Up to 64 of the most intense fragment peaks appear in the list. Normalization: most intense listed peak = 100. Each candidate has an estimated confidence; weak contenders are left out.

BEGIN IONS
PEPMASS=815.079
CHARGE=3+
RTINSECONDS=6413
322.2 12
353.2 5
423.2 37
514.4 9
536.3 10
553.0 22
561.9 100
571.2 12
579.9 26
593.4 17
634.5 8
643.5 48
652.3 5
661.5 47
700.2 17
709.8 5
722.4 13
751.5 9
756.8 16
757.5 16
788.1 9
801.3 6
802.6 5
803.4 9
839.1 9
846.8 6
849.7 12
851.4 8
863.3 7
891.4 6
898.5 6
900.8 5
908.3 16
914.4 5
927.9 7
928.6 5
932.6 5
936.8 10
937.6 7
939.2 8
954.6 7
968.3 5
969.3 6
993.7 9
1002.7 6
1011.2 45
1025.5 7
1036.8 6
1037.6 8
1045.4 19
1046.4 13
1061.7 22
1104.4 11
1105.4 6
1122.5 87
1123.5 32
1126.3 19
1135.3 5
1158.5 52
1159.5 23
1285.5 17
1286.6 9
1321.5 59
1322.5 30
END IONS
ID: VGPVSMPYTLLYPSSEEGLTFR
Confidence in the match: 99%
Close rivals: none
Chemical formula: C112H171N25O34S
Explained intensity: 78%
Backbone bonds with an ion: 13 of 21
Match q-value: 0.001
From protein: Lipoxygenase (KIW84_045830, A0A9D4XK01)
Protein's organism: Pisum sativum
Precursor neutral mass: 2442.215 Da
Stretches of unproven order: V1-V4, S5-M6, P7-T9, F21-R22
Assigned peaks:
  322.2 y_2
  423.2 y_3
  536.3 y_4
  593.4 y_5
  722.4 y_6
  851.4 y_7
  1025.5 y_9
  1122.5 y_10
  561.9 y_10 2+
  1285.5 y_11
  643.5 y_11 2+
  700.2 y_12 2+
  756.8 y_13 2+
  936.8 y_16 2+
  353.2 b_4
  571.2 b_6
  932.6 b_9
  1045.4 b_10
  1158.5 b_11
  579.9 b_11 2+
  1321.5 b_12
  661.5 b_12 2+
  709.8 b_13 2+
  954.6 b_18 2+
  1011.2 b_19 2+
  1061.7 b_20 2+
  1104.4 y_10-H2O
  927.9 y_16-H2O 2+
  914.4 b_9-H2O
  652.3 b_12-H2O 2+
  803.4 a_8
  1046.4 b_10 iso1
  1123.5 y_10 iso1
  1159.5 b_11 iso1
  1286.6 y_11 iso1
  1322.5 b_12 iso1

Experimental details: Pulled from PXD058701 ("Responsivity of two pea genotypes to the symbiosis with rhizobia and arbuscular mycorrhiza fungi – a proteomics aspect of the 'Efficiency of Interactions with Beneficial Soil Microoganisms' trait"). The specimen is from Lathyrus oleraceus. Conditions of this sample: strain: k-8274 (cv. Vendevil, highly responsive); material: root; treatment: Rhizobium leguminosarum bv. viciae RCAM 1026 + arbuscular mycorrhizal fungi; time: 4 weeks growth; medium: non-sterile soil. Proteolysis: trypsin. Mass spectrometer LTQ Orbitrap, fragmentation CID. Fragments were measured at unit resolution, so match them within 0.5 m/z.